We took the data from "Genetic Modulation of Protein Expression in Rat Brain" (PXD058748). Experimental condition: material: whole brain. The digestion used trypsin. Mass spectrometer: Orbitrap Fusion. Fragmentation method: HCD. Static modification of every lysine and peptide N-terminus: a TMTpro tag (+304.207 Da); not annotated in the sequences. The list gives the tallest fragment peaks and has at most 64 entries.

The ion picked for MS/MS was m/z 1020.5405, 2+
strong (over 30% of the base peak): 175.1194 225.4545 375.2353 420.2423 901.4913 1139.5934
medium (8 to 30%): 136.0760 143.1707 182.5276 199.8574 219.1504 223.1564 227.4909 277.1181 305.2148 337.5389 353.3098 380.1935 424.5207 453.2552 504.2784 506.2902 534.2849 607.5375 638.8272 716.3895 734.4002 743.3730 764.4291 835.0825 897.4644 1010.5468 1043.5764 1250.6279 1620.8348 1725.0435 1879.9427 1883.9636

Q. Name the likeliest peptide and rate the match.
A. DNLSYIEHIFEISR - 0.99

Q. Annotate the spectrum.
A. y1 = 175.12, y3 = 375.24, y4 = 504.28, y6 = 764.43, y7 = 901.49, y13 = 1620.83, b1 = 420.24, b2 = 534.28, b4 = 734.40, b5 = 897.46, b6 = 1010.55, b7 = 1139.59, b8^2 = 638.83, b4-H2O = 716.39, a2 = 506.29, internal-FE = 277.12, internal-IEH = 380.19, imm Y = 136.08, tag ion = 305.21

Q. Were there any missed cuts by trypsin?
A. There are none.

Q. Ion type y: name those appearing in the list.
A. y1, y3, y4, y6, y7 and y13.